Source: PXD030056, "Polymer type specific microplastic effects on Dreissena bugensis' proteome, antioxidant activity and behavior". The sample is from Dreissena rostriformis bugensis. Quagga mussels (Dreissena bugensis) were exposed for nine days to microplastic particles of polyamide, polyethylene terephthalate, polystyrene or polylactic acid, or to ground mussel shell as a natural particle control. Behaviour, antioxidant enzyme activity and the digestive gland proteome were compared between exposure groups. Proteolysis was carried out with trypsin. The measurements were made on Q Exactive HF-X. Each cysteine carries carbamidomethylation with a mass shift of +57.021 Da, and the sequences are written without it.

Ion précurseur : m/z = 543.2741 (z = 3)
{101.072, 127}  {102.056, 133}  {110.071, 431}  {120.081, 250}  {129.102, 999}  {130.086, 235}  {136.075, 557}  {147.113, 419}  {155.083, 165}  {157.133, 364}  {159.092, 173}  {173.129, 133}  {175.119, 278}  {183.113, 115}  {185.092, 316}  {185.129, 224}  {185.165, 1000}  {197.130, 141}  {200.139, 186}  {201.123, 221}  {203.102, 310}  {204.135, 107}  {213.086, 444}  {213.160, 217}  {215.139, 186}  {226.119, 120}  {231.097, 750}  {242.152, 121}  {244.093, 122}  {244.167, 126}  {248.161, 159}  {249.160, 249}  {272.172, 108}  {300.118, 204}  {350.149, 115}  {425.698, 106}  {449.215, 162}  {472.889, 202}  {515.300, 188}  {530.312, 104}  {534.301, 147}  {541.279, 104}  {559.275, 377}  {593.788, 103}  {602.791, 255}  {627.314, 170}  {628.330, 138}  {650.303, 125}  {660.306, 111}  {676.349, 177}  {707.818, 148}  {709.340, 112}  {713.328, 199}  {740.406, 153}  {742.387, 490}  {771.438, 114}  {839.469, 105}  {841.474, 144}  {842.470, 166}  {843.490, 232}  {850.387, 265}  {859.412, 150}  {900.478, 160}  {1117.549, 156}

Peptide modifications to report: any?
No, none.

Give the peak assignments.
y1 147.11
y2 248.16
y6 713.33
y7 850.39
y7(2+) 425.70
y10 1117.55
y10(2+) 559.28
y11(2+) 602.79
b2 213.16
y1-H2O 129.10
y1-NH3 130.09
y11-H2O(2+) 593.79
a2 185.17
immonium H 110.07
immonium Y 136.08

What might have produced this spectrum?
LVPNSPGIHCYAATK
Estimated probability: 0.90

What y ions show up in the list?
y1, y2, y6, y7, y10 and y11.